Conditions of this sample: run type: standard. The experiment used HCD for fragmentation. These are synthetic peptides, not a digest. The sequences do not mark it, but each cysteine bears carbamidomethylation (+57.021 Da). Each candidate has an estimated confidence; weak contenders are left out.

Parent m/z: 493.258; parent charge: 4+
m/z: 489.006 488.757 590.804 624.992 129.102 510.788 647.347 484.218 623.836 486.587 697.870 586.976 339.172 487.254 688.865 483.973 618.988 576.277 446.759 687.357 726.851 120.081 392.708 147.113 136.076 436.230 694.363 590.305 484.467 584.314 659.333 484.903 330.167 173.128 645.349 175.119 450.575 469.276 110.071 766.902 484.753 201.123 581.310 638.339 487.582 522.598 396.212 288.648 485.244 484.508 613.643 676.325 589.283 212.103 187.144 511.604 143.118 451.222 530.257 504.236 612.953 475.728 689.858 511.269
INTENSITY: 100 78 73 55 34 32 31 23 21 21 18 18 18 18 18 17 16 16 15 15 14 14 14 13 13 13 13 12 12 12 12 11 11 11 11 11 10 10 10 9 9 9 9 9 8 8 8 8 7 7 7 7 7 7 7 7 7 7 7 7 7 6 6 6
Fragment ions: 175.119 = y1 +R, 446.759 = y7²⁺, 510.788 = y9²⁺ +GA, 590.804 = y10²⁺ +C, 647.347 = y11²⁺ +L, 697.870 = y12²⁺ +T, 511.269 = y13³⁺ +H, 586.976 = y15³⁺ +NL, 624.992 = y16³⁺ +N, 212.103 = b2 +PN, 288.648 = b5²⁺ +NLH, 339.172 = b6²⁺ +T, 475.728 = b8²⁺ +LC, 504.236 = b9²⁺ +G, 638.339 = y11-H2O²⁺, 688.865 = y12-H2O²⁺, 330.167 = b6-H2O²⁺, 488.757 = parent-H2O⁴⁺, 489.006 = parent-NH3⁴⁺, 110.071 = immonium H, 511.604 = y13³⁺ isotope
Peptide matches:
1. PNNLHTLCGAPVHVRER: 99%
Modifications: only the fixed ones; Formula: C83H136N30O24S; Monoisotopic mass: 1969.0064 Da; Matched intensity: 51%; Precursor neutral mass: 1969.003 Da; Residues whose order the peaks leave open: N3-L4, P11-E16